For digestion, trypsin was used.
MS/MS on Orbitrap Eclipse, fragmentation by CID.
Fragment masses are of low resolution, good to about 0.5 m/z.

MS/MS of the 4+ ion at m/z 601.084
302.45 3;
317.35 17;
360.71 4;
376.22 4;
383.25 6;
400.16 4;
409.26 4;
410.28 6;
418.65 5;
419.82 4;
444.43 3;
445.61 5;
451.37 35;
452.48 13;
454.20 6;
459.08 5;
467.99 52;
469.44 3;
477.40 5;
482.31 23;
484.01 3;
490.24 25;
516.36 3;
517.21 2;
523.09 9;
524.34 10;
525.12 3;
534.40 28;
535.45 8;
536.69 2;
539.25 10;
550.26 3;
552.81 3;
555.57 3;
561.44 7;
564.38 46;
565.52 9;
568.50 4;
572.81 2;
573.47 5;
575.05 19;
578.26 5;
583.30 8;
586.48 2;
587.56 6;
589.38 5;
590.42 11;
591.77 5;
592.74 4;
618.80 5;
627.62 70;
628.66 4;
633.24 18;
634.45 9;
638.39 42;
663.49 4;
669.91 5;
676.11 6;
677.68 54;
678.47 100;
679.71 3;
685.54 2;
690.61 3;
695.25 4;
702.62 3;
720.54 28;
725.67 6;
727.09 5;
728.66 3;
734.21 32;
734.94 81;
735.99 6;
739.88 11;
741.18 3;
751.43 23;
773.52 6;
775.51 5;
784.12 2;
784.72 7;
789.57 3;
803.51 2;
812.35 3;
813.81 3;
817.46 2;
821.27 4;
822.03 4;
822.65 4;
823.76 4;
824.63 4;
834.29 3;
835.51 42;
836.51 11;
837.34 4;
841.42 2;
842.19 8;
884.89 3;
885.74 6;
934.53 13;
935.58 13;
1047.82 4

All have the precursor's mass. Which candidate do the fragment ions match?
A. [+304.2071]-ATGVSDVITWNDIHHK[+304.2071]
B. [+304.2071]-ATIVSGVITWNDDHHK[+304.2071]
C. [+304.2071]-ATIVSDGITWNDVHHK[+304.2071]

A, sequence [+304.2071]-ATGVSDVITWNDIHHK[+304.2071]. b and y ions matched in the spectrum: 23 for A, 14 for B and 9 for C.

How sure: 99%
Fragment ions:
* 317.35 = b4^2
* 376.22 = b1
* 451.37 = y1
* 452.48 = y1 M+1
* 467.99 = b7^2
* 490.24 = y9^3
* 523.09 = y10^3
* 524.34 = b8^2
* 534.40 = b3
* 535.45 = b3 M+1
* 575.05 = b9^2
* 590.42 = y12^3
* 627.62 = y7^2
* 677.68 = y8^2
* 720.54 = b5
* 734.21 = y9^2
* 817.46 = b6-H2O
* 835.51 = b6
* 836.51 = b6 M+1
* 934.53 = b7 or y13^2